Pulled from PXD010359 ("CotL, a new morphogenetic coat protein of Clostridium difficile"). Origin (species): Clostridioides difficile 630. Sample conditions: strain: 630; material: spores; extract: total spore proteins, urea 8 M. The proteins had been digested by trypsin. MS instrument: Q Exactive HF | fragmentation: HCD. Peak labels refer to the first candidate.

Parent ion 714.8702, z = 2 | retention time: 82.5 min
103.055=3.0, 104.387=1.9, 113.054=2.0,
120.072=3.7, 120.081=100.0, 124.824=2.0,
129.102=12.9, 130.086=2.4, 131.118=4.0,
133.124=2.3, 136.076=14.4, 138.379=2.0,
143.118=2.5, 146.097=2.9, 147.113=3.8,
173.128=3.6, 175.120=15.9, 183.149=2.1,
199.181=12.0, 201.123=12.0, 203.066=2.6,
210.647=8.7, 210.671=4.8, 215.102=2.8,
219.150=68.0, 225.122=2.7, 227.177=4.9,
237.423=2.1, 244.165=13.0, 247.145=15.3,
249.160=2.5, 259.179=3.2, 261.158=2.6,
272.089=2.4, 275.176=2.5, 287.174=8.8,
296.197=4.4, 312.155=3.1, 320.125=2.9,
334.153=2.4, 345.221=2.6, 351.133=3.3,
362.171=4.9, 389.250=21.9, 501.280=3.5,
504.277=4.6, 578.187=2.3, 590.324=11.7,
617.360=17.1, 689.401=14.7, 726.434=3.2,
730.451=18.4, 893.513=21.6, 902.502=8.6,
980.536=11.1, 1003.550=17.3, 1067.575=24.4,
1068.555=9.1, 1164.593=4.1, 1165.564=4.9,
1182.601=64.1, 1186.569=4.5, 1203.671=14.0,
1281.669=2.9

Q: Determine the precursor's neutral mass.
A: The neutral mass is 1427.726 Da, from (m/z − 1.00728) × 2.

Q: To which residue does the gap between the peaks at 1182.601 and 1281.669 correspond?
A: The observed gap, 99.068, agrees with the residue mass of valine (V), 99.068.

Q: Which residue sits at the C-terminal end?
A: Arginine (R).

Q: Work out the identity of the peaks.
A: 175.120 is y1+ +R | 389.250 is y3+ +TL | 504.277 is y4+ +D | 617.360 is y5+ +I | 730.451 is y6+ +I | 893.513 is y7+ +Y | 980.536 is y8+ +S | 1067.575 is y9+ +S | 1182.601 is y10+ +N(+0.98) | 1281.669 is y11+ +V | 247.145 is b2+ +FV | 362.171 is b3+ +N(+0.98) | 1164.593 is y10-H2O+ | 1165.564 is y10-NH3+ | 219.150 is a2+ | 199.181 is internal-II-CO | 203.066 is internal-N(+0.98)S | 215.102 is internal-VN(+0.98) | 227.177 is internal-II | 120.081 is immonium F | 136.076 is immonium Y

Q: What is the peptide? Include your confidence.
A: FVN(+0.98)SSYIIDTLR
Conf.: 0.99
Not ruled out: none

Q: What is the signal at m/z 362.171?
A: The ion observed at m/z 362.171 is b3+. It represents the first 3 residues (FVN), charge 1+.

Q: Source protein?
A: Peptidase, M24 family (CD630_26130, Q182U6), residues 118 to 129.

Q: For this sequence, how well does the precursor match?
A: Calculated m/z: 714.8721; error: -2.7 ppm.

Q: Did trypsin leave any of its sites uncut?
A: Count: 0.